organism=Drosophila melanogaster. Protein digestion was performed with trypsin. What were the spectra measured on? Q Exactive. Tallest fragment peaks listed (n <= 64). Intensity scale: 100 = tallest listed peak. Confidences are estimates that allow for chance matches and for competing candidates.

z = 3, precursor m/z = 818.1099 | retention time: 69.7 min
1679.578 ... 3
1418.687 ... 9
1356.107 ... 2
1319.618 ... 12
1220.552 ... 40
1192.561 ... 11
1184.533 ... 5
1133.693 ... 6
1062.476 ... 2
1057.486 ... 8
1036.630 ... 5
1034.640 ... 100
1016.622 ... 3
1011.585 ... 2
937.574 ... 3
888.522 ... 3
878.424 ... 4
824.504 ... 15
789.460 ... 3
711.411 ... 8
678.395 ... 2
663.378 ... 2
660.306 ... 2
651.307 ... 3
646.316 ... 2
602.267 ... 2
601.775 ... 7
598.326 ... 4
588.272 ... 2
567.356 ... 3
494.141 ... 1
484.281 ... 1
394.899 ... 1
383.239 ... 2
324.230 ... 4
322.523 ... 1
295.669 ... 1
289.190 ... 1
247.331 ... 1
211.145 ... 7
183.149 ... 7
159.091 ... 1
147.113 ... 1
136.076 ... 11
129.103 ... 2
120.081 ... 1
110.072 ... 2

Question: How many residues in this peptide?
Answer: 23 residues long.

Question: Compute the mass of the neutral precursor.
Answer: The calculation (m/z − 1.00728) × 3 returns 2451.308 Da.

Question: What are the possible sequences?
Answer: {"GTLSTTGHSTNYVVPLLLNTHVK": "99%"}

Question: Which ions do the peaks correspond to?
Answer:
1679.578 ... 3 [unknown]
1418.687 ... 9 [b14]
1356.107 ... 2 [unknown]
1319.618 ... 12 [b13]
1220.552 ... 40 [b12]
1192.561 ... 11 [a12]
1184.533 ... 5 [unknown]
1133.693 ... 6 [y10]
1062.476 ... 2 [unknown]
1057.486 ... 8 [b11]
1036.630 ... 5 [unknown]
1034.640 ... 100 [y9]
1016.622 ... 3 [y9-H2O]
1011.585 ... 2 [unknown]
937.574 ... 3 [y8]
888.522 ... 3 [unknown]
878.424 ... 4 [unknown]
824.504 ... 15 [y7]
789.460 ... 3 [unknown]
711.411 ... 8 [y6]
678.395 ... 2 [unknown]
663.378 ... 2 [unknown]
660.306 ... 2 [b13++]
651.307 ... 3 [b13-H2O++]
646.316 ... 2 [unknown]
602.267 ... 2 [b12-NH3++]
601.775 ... 7 [b12-H2O++]
598.326 ... 4 [y5]
588.272 ... 2 [unknown]
567.356 ... 3 [y10++]
494.141 ... 1 [unknown]
484.281 ... 1 [y4]
394.899 ... 1 [unknown]
383.239 ... 2 [y3]
324.230 ... 4 [unknown]
322.523 ... 1 [unknown]
295.669 ... 1 [unknown]
289.190 ... 1 [unknown]
247.331 ... 1 [unknown]
211.145 ... 7 [internal-PL]
183.149 ... 7 [internal-PL-CO]
159.091 ... 1 [unknown]
147.113 ... 1 [y1]
136.076 ... 11 [imm(Y)]
129.103 ... 2 [y1-H2O]
120.081 ... 1 [unknown]
110.072 ... 2 [imm(H)]

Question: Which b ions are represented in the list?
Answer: b11, b12, b13 and b14.

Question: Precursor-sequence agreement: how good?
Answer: m/z (calc) = 818.1113; error = -1.8 ppm.

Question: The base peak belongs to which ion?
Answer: Ion: y9. m/z: 1034.640. Corresponds to the last 9 residues (PLLLNTHVK), charge 1+.

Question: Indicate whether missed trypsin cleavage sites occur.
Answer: There are none.